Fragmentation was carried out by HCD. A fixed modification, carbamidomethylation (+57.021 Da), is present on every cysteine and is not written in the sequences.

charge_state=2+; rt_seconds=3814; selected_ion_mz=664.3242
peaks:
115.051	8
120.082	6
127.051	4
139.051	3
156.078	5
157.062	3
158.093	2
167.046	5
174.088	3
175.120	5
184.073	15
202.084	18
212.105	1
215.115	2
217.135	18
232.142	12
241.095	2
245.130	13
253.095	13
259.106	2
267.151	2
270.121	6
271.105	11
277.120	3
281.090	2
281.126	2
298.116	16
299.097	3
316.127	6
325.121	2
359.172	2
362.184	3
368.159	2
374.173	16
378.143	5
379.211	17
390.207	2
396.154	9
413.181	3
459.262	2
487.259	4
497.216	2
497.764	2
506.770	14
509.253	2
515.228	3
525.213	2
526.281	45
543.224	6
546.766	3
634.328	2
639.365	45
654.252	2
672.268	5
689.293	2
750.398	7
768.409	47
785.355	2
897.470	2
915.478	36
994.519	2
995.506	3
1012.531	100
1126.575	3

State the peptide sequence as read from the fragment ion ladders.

The precursor ion at m/z 664.3242 carries charge 2+, so its neutral mass is 1326.634 Da.

Take water plus a proton (19.018) as the start and read the y series from the C-terminus:
y1 175.120: +156.102 = R
y2 232.142: +57.022 = G
y3 379.211: +147.069 = F
y4 526.281: +147.070 = F
y5 639.365: +113.084 = L/I
y6 768.409: +129.044 = E
y7 915.478: +147.069 = F
y8 1012.531: +97.053 = P
y9 1126.575: +114.044 = N
Delta mass, final y ion to intact peptide (MH+): 201.07 = a gap (could be N + S, in either order)

The b ions, taken from the N-terminus, build up from a proton (1.007):
b? 115.051: +114.044 = a gap consistent with N, or G + G
b? 202.084: +87.033 = S
b? 316.127: +114.043 = N
b? 413.181: +97.054 = P
b? 689.293: +276.112 = a gap (could be E + F, in either order)

These steps get as far as [114.044]SNPFELFFGR, leaving the gaps open. Any L could be I.

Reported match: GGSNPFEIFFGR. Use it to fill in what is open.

114.044 = GG (calculated 114.043)
Total: 1326.636 Da calculated, 1326.634 Da from the precursor.

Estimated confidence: very high
Peak labels: 1012.531 y8; 768.409 y6; 639.365 y5; 526.281 y4; 915.478 y7; 217.135 int PF-CO; 202.084 b3; 379.211 y3; 298.116 b4-H2O; 374.173 int PFE; 184.073 b3-H2O; 506.770 y8++; 245.130 int PF; 232.142 y2; 396.154 b5-NH3; 115.051 b2; 750.398 y6-H2O; 543.224 b6-NH3; 120.082 imm F; 316.127 b4; 175.120 y1; 672.268 b7-NH3; 487.259 int PFEI; 299.097 b4-NH3; 1126.575 y9; 174.088 a3; 995.506 y8-NH3; 362.184 y3-NH3; 277.120 int FE; 413.181 b5; 509.253 y4-NH3; 158.093 y1-NH3; 241.095 int GSN-H2O; 689.293 b7; 994.519 y8-H2O; 215.115 y2-NH3; 634.328 int PFEIF; 390.207 int FEI; 897.470 y7-H2O; 259.106 int GSN; 785.355 b8-NH3; 497.764 y8-H2O++; 359.172 int NPF; 212.105 int NP